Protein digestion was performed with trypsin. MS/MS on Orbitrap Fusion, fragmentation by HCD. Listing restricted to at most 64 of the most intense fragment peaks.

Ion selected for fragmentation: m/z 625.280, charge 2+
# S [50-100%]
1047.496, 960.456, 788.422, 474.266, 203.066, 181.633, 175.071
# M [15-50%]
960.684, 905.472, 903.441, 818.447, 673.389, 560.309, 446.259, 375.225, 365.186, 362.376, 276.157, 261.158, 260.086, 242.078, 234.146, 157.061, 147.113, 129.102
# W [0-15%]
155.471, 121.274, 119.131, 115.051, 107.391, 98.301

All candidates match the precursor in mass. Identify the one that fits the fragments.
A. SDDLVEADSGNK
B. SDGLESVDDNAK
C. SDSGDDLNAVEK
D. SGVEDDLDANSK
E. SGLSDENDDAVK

SDSGDDLNAVEK (C). The counts of b and y ions that match are 4 for A, 4 for B, 11 for C, 2 for D and 1 for E.

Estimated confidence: 0.99
Ion assignments:
- y1, 147.113
- y2, 276.157
- y3, 375.225
- y4, 446.259
- y5, 560.309
- y6, 673.389
- y7, 788.422
- y8, 903.441
- y9, 960.456
- y10, 1047.496
- b2, 203.066
- y1-H2O, 129.102
- a2, 175.071
- int DSG-H2O, 242.078
- int DSG, 260.086